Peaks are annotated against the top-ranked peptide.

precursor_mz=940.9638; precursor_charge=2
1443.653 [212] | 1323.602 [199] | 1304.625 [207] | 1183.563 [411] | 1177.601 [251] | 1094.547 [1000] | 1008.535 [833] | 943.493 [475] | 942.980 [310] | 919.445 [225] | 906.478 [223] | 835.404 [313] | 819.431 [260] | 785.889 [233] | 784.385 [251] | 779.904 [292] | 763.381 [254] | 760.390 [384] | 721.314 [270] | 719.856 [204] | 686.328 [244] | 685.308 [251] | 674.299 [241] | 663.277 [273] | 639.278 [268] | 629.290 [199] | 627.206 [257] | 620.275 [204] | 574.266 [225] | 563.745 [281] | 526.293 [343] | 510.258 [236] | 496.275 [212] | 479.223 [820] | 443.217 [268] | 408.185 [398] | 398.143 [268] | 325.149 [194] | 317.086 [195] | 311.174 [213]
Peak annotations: 408.185 -> y3, 479.223 -> y4, 819.431 -> y7, 906.478 -> y8, 1094.547 -> y10, 719.856 -> y13++, 443.217 -> b5, 674.299 -> b7
Candidate: AAATQC(+57.02)ALSTSQLVAC(+57.02)TK, probability 80%
Precursor neutral mass: 1879.913 Da

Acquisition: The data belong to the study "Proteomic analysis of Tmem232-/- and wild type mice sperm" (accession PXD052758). Sample: Mus musculus. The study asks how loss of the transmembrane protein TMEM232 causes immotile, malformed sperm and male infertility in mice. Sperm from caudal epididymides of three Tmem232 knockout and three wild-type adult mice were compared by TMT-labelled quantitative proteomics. Sample conditions: material: sperm from caudal epididymis; time: 8 weeks old; multiplexed genotypes: Tmem232 knockout and wild type. The protease here was trypsin. The instrument in this experiment was timsTOF Pro. Charge deconvolution was applied to those fragments whose charge was readable.